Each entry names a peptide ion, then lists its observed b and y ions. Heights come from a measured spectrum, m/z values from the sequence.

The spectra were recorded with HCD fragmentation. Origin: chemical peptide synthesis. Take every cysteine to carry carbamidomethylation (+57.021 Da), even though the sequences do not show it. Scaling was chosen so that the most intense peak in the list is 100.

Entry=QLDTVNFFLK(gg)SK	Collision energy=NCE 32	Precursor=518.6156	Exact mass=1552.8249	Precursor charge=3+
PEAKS
147.113: 4 "y1";
234.145: 19 "y2";
242.150: 5 "b2";
295.187: 3 "y4^2+";
357.177: 5 "b3";
368.721: 4 "y5^2+";
442.255: 2 "y6^2+";
458.225: 14 "b4";
476.283: 72 "y3";
499.277: 1 "y7^2+";
557.293: 9 "b5";
589.367: 100 "y4";
671.336: 20 "b6";
736.435: 51 "y5";
818.404: 6 "b7";
883.504: 16 "y6";
997.547: 9 "y7"

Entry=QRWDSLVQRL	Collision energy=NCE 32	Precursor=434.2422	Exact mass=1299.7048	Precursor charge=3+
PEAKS
132.102: 6 "y1";
258.169: 2 "y4^2+";
285.167: 9 "b2";
288.203: 6 "y2";
293.640: 2 "b4^2+";
337.156: 2 "b5^2+";
416.262: 66 "y3";
471.246: 5 "b3";
515.330: 100 "y4";
586.273: 30 "b4";
586.830: 3 "y9^2+";
628.414: 15 "y5";
673.305: 42 "b5";
715.446: 7 "y6";
786.389: 19 "b6";
830.473: 2 "y7"

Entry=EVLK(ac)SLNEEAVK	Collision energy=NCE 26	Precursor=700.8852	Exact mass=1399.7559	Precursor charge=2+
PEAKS
147.113: 7 "y1";
229.118: 22 "b2";
246.181: 4 "y2";
317.218: 5 "y3";
342.202: 5 "b3";
446.261: 5 "y4";
512.308: 7 "b4";
530.288: 21 "y9^2+";
575.304: 5 "y5";
586.830: 52 "y10^2+";
599.340: 2 "b5";
636.364: 2 "y11^2+";
689.346: 17 "y6";
802.430: 19 "y7";
889.463: 100 "y8";
1059.568: 31 "y9";
1155.589: 1 "b10";
1172.652: 17 "y10"

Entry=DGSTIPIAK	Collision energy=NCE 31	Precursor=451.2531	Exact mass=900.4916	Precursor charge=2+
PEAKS
147.113: 10 "y1";
173.056: 20 "b2";
218.150: 27 "y2";
260.088: 6 "b3";
331.234: 5 "y3";
428.287: 100 "y4";
541.371: 21 "y5";
642.419: 17 "y6";
729.451: 12 "y7"

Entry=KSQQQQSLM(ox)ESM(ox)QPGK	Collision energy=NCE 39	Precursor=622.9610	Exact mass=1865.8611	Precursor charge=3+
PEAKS
147.113: 13 "y1";
204.134: 25 "y2";
216.134: 8 "b2";
236.629: 3 "b4^2+";
300.659: 9 "b5^2+";
301.187: 100 "y3";
344.193: 8 "b3";
364.688: 3 "b6^2+";
408.204: 8 "b7^2+";
429.246: 6 "y4";
472.251: 11 "b4";
538.264: 2 "b9^2+";
576.281: 7 "y5";
600.310: 18 "b5";
646.301: 3 "b11^2+";
663.313: 18 "y6";
728.369: 22 "b6";
762.345: 1 "y13^2+";
792.356: 18 "y7";
815.401: 14 "b7";
928.485: 9 "b8";
939.391: 11 "y8";
1052.475: 2 "y9";
1075.520: 3 "b9";
1139.507: 2 "y10"

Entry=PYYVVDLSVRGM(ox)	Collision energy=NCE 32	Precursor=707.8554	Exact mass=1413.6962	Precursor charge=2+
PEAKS
166.053: 4 "y1";
261.123: 100 "b2";
379.176: 5 "y3";
424.187: 87 "b3";
478.244: 6 "y4";
496.266: 4 "y9^2+";
523.255: 28 "b4";
565.276: 21 "y5";
622.324: 5 "b5";
659.329: 1 "y11^2+";
678.360: 31 "y6";
737.350: 6 "b6";
793.387: 56 "y7";
892.456: 76 "y8";
991.524: 42 "y9";
1154.587: 50 "y10";
1317.651: 12 "y11"

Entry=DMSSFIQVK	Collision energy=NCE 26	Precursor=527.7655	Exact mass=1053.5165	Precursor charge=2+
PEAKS
147.113: 6 "y1";
246.181: 4 "y2";
247.075: 27 "b2";
334.107: 7 "b3";
374.240: 7 "y3";
404.732: 1 "y7^2+";
470.252: 1 "y8^2+";
487.324: 13 "y4";
634.392: 17 "y5";
721.424: 28 "y6";
808.456: 100 "y7"

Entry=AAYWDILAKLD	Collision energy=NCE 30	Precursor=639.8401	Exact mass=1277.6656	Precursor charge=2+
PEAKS
134.045: 7 "y1";
143.081: 25 "b2";
247.129: 32 "y2";
306.145: 55 "b3";
375.224: 84 "y3";
446.261: 67 "y4";
487.271: 5 "y8^2+";
492.224: 16 "b4";
559.345: 68 "y5";
568.803: 7 "y9^2+";
607.251: 22 "b5";
672.429: 40 "y6";
720.335: 20 "b6";
787.456: 100 "y7";
833.419: 15 "b7";
904.456: 15 "b8";
973.535: 59 "y8";
1136.599: 17 "y9"

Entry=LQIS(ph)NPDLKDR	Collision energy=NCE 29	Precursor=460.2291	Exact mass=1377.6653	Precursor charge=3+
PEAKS
175.119: 37 "y1";
209.624: 2 "y3^2+";
242.150: 91 "b2";
266.166: 59 "y4^2+";
290.146: 32 "y2";
323.680: 2 "y5^2+";
355.234: 4 "b3";
372.206: 100 "y6^2+";
418.241: 44 "y3";
429.227: 14 "y7^2+";
512.727: 6 "y8^2+";
531.325: 56 "y4";
646.352: 26 "y5";
743.405: 97 "y6";
848.355: 2 "b7";
857.448: 8 "y7";
1024.446: 3 "y8"

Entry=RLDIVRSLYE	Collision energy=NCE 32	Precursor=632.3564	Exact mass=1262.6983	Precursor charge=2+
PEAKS
148.060: 9 "y1";
270.192: 8 "b2";
311.124: 35 "y2";
377.240: 19 "b6^2+";
385.219: 79 "b3";
420.756: 17 "b7^2+";
477.298: 18 "b8^2+";
498.303: 10 "b4";
558.830: 58 "b9^2+";
597.372: 11 "b5";
667.341: 6 "y5";
766.409: 12 "y6";
879.493: 100 "y7";
994.520: 28 "y8";
1107.604: 29 "y9"

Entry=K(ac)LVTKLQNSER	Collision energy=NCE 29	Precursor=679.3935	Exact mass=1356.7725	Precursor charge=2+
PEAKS
175.119: 14 "y1";
284.197: 65 "b2";
304.162: 1 "y2";
383.265: 44 "b3";
391.194: 4 "y3";
437.741: 6 "y7^2+";
484.313: 10 "b4";
488.265: 15 "y8^2+";
505.237: 11 "y4";
537.799: 38 "y9^2+";
594.341: 22 "y10^2+";
612.408: 4 "b5";
633.295: 30 "y5";
725.492: 11 "b6";
746.379: 59 "y6";
853.551: 5 "b7";
874.474: 43 "y7";
967.594: 3 "b8";
975.522: 100 "y8";
1074.590: 84 "y9";
1183.668: 1 "b10";
1187.674: 11 "y10"

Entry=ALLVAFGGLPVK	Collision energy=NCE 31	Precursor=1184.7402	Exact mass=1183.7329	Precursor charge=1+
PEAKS
147.113: 12 "y1";
185.128: 13 "b2";
246.181: 5 "y2";
298.213: 51 "b3";
343.234: 100 "y3";
397.281: 33 "b4";
456.318: 21 "y4";
468.318: 36 "b5";
513.340: 21 "y5";
570.361: 50 "y6";
615.386: 16 "b6";
672.408: 12 "b7";
717.429: 35 "y7";
729.429: 59 "b8";
788.466: 26 "y8";
842.513: 16 "b9";
887.535: 8 "y9";
939.566: 2 "b10";
1000.619: 5 "y10";
1038.635: 1 "b11"

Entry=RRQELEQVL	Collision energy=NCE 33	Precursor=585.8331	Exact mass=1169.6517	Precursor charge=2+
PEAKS
132.102: 9 "y1";
231.170: 11 "y2";
285.659: 15 "b4^2+";
313.210: 5 "b2";
342.201: 6 "b5^2+";
359.229: 2 "y3";
406.722: 65 "b6^2+";
441.268: 4 "b3";
470.752: 100 "b7^2+";
520.286: 36 "b8^2+";
570.311: 4 "b4";
683.395: 2 "b5";
812.437: 5 "b6";
940.496: 4 "b7";
1014.558: 1 "y8"